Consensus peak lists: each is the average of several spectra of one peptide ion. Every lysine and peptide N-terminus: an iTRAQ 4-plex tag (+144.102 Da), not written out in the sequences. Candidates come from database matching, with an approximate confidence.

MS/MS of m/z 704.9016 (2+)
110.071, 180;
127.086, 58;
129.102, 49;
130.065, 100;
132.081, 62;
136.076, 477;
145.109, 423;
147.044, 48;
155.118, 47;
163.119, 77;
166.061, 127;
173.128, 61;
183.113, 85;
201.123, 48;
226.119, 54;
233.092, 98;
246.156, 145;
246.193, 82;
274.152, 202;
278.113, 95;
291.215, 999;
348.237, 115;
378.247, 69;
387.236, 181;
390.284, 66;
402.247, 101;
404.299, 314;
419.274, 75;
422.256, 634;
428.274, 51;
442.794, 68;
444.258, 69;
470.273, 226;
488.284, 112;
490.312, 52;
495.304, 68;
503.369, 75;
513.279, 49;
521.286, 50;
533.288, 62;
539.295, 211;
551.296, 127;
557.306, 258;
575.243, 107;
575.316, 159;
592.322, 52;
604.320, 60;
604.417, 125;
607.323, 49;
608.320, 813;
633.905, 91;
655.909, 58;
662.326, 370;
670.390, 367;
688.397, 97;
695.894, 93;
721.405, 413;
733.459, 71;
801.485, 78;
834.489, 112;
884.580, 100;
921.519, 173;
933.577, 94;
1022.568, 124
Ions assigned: y1 291.215 | y2 422.256 | y3 551.296 | y4 608.320 | y5 721.405 | y6 834.489 | y7 921.519 | y8 1022.568 | b1 274.152 | b2 387.236 | b3 488.284 | b4 575.316 | b5 688.397 | b6 801.485 | y3-H2O 533.288 | b3-H2O 470.273 | b4-H2O 557.306 | b5-H2O 670.390 | a1 246.156 | precursor-H2O^2 695.894 | int(SL-CO) 173.128 | int(SL-H2O) 183.113 | int(SL) 201.123 | tag ion 145.109
Assignment: EITSLLGEMK, secure
Elemental formula: C56[13C]6H109N13[15N]2O19S
Protein: GRIP and coiled-coil domain-containing protein (PF3D7_0305200, O97237)
Residues: 617-626
Protein's organism: Plasmodium falciparum
Stretches of unproven order: none

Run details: Sample source (organism): Plasmodium falciparum. The fragments were produced by HCD.